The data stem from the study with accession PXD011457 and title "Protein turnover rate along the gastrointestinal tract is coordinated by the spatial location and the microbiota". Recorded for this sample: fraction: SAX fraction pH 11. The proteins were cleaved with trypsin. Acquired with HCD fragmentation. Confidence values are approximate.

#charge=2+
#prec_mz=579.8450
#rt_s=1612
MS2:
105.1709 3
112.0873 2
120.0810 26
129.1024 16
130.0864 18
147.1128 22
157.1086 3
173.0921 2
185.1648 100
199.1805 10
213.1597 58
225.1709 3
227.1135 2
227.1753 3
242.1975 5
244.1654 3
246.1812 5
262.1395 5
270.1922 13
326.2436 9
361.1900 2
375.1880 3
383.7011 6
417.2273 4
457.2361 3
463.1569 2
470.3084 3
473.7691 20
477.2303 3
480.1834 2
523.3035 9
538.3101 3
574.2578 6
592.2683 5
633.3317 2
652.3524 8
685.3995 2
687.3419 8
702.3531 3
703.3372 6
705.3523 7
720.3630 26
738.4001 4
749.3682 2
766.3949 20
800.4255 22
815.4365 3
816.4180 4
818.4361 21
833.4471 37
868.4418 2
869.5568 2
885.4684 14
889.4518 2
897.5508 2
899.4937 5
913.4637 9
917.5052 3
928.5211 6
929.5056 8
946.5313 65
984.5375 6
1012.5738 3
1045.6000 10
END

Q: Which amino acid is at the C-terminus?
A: Lysine (K).

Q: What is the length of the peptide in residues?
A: 10 amino acid residues.

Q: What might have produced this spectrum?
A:
1. IVLISRSQDK [99%]

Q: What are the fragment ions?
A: y1 (147.1128), y2 (262.1395), y4 (477.2303), y5 (633.3317), y6 (720.3630), y7 (833.4471), y7++ (417.2273), y8 (946.5313), y8++ (473.7691), y9 (1045.6000), y9++ (523.3035), b2 (213.1597), b3 (326.2436), b8 (897.5508), b9 (1012.5738), y1-H2O (129.1024), y1-NH3 (130.0864), y6-H2O (702.3531), y6-NH3 (703.3372), y7-H2O (815.4365), y7-NH3 (816.4180), y8-H2O (928.5211), y8-NH3 (929.5056), a2 (185.1648), a8 (869.5568), LI-CO internal (199.1805), LI internal (227.1753), LISR internal (470.3084), imm. R-NH3 (112.0873)
Looks chimeric with: RIPGNNNFVK, 2+, precursor 579.82. Ions: y2 (246.1812), b2 (270.1922), b5 (538.3101), b6 (652.3524), b7 (766.3949), y8 (889.4518), b8 (913.4637)